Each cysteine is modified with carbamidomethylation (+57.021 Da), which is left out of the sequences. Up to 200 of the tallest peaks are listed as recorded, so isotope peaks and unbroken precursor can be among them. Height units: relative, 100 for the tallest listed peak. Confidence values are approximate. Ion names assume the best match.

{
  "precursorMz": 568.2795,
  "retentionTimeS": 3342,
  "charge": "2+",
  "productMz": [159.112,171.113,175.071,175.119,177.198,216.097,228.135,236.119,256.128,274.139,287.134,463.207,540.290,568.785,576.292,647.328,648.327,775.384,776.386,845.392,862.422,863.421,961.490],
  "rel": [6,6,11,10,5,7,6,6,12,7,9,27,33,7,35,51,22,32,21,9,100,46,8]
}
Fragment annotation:
y1	175.119
y3	463.207
y4	576.292
y5	647.328
y6	775.384
y7	862.422
y8	961.490
b2	175.071
b3	274.139
y7-NH3	845.392
b3-H2O	256.128
internal SQ	216.097
internal SQA	287.134
y5 13C	648.327
y6 13C	776.386
y7 13C	863.421
First choice: SSVSQALCQR
Estimated probability: 0.99
Molecular formula: C44H78N16O17S | Theoretical neutral mass: 1134.5452 Da | Error: -0.6 ppm | Cleavages seen: 7 of 9 | Protein: Gluconokinase (PA2321, G3XD53) | Protein positions: 19-28

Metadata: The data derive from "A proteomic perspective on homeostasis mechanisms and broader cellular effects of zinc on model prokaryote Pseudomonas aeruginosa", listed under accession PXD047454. Species: Pseudomonas aeruginosa PAO1. Sample conditions: material: cells; medium: M9 minimal medium; time: 16 h (mid-log phase). The digestion used trypsin. The peptides were measured on Q Exactive.